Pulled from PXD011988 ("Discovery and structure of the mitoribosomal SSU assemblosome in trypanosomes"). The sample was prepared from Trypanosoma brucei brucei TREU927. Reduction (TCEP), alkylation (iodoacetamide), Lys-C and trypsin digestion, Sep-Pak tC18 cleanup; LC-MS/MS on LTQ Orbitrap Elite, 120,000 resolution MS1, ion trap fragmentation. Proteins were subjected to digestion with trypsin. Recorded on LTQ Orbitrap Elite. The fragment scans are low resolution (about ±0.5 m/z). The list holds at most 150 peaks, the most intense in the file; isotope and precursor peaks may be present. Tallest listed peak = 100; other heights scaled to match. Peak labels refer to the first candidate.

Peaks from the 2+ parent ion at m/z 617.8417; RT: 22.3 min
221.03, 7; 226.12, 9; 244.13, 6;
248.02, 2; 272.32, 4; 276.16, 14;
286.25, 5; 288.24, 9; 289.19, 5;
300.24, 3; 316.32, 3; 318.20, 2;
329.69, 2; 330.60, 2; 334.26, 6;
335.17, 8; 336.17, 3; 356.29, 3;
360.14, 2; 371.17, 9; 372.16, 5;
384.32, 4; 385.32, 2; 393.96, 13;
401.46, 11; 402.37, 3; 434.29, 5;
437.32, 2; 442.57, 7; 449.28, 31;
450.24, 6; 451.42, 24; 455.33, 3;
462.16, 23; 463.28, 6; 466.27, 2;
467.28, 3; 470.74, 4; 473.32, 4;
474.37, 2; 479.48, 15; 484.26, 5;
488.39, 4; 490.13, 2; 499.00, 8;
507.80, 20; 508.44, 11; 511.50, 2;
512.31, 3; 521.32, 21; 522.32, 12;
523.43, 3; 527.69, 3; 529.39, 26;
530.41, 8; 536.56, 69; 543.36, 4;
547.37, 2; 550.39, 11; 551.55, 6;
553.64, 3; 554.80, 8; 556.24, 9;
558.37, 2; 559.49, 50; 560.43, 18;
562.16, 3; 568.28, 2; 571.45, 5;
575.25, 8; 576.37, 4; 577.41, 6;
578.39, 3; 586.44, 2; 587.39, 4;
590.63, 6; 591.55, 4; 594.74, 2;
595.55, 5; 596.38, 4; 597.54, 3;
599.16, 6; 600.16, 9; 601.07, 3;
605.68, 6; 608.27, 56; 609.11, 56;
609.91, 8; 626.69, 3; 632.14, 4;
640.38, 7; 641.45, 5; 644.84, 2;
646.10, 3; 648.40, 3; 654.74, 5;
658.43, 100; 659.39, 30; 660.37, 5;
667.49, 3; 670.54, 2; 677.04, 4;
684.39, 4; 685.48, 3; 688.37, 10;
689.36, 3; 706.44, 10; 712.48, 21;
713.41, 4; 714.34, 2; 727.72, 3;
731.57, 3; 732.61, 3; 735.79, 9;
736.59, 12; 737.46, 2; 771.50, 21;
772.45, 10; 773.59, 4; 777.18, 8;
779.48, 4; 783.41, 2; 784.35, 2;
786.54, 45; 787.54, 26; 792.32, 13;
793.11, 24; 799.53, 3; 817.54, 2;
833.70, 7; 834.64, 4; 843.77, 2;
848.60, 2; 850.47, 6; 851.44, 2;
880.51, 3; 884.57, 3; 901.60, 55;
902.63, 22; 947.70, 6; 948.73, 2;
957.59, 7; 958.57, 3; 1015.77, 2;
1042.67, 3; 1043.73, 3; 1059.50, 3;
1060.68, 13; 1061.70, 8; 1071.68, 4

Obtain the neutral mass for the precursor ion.
1233.669 Da, i.e. (m/z − 1.00728) × 2.

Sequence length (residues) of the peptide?
Length: 10 residues.

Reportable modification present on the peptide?
None to report.

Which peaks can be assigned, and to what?
m/z 288.24: y2 +LR
m/z 401.46: y3 +L
m/z 529.39: y4 +Q
m/z 658.43: y5 +E
m/z 786.54: y6 +K
m/z 393.96: y6 2+
m/z 901.60: y7 +D
m/z 451.42: y7 2+
m/z 507.80: y8 2+ +I
m/z 1071.68: y9 +G
m/z 536.56: y9 2+
m/z 334.26: b3 +YGI
m/z 449.28: b4 +D
m/z 577.41: b5 +K
m/z 706.44: b6 +E
m/z 1060.68: b9 +QLL
m/z 384.32: y3-NH3
m/z 884.57: y7-NH3
m/z 316.32: b3-H2O
m/z 688.37: b6-H2O
m/z 609.11: parent-H2O 2+
m/z 402.37: y3 isotope
m/z 450.24: b4 isotope
m/z 530.41: y4 isotope
m/z 659.39: y5 isotope
m/z 787.54: y6 isotope
m/z 902.63: y7 isotope
m/z 1061.70: b9 isotope

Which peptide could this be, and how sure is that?
YGIDKEQLLR
Posterior probability: 0.99

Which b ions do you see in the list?
b3, b4, b5, b6 and b9.